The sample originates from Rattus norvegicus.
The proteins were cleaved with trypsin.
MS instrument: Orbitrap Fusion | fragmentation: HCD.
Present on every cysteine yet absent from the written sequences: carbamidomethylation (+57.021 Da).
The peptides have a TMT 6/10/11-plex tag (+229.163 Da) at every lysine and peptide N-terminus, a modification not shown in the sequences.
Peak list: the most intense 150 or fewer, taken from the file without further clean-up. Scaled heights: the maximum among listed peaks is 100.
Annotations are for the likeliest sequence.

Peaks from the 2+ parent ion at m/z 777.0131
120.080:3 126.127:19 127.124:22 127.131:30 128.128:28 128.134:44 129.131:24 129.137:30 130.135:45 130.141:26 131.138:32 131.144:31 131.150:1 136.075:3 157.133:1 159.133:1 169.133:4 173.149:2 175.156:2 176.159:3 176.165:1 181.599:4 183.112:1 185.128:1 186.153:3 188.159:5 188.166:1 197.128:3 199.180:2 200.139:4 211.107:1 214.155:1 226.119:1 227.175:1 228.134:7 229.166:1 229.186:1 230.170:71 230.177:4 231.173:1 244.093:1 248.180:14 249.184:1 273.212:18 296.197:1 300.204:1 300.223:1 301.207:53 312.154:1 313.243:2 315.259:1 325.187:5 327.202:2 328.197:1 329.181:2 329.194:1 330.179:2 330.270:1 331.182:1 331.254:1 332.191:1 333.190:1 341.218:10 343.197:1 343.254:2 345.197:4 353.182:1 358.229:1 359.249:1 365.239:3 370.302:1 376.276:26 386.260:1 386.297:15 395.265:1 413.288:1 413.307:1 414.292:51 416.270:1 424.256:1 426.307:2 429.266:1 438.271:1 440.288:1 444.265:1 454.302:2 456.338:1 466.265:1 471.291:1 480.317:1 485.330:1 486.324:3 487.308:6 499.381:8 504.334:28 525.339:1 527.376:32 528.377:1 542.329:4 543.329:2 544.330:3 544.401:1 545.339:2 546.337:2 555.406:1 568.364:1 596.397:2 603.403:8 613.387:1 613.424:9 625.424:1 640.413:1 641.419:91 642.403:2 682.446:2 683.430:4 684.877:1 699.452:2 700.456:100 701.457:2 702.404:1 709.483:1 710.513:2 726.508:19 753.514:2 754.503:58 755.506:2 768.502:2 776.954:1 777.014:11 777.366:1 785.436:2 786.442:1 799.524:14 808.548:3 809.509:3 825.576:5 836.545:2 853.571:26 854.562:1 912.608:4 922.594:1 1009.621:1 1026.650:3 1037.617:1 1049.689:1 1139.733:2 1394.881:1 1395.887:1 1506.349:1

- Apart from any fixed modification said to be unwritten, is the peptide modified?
  No modification to report.

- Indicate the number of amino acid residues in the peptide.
  The peptide is 10 residues long.

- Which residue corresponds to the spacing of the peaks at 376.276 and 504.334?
  A residue mass of 128.059, that of glutamine (Q), matches the observed gap of 128.058.

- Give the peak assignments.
  y1+ +K 376.276; y2+ +Q 504.334; y3+ +V 603.403; y4+ +P 700.456; y5+ +V 799.524; y6+ +L 912.608; y7+ +N 1026.650; y8+ +L 1139.733; b1+ +A 301.207; b2+ +L 414.292; b3+ +L 527.376; b4+ +N 641.419; b5+ +L 754.503; b6+ +V 853.571; b8+ +PV 1049.689; y1-NH3+ 359.249; y2-H2O+ 486.324; y2-NH3+ 487.308; y4-H2O+ 682.446; y4-NH3+ 683.430; y7-NH3+ 1009.621; b6-NH3+ 836.545; a1+ 273.212; a2+ 386.297; a3+ 499.381; a4+ 613.424; a5+ 726.508; a6+ 825.576; p-NH3++ 768.502; p++ 777.014; internal VP-CO 169.133; internal VP 197.128; internal LL-CO 199.180; internal LN-CO 200.139; internal LL 227.175; internal LN 228.134; internal VPV 296.197; internal PVQ 325.187; internal NLV 327.202; internal LLN 341.218; internal NLVP 424.256; internal LNLV 440.288; internal LLNL 454.302; whole tag 230.170; tag reporter 126.127; tag reporter 127.124; tag reporter 127.131; tag reporter 128.128; tag reporter 128.134; tag reporter 129.131; tag reporter 129.137; tag reporter 130.135; tag reporter 130.141; tag reporter 131.138; tag reporter 131.144; tag reporter 131.150; whole tag isotope 231.173; b3+ isotope 528.377; y4+ isotope 701.457; b5+ isotope 755.506

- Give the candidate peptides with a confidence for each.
  ALLNLVPVQK
Conf.: almost certain
Could also be: none in contention

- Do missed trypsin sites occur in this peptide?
  There are none.

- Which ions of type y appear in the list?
  y1, y2, y3, y4, y5, y6, y7 and y8.

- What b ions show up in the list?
  b1, b2, b3, b4, b5, b6 and b8.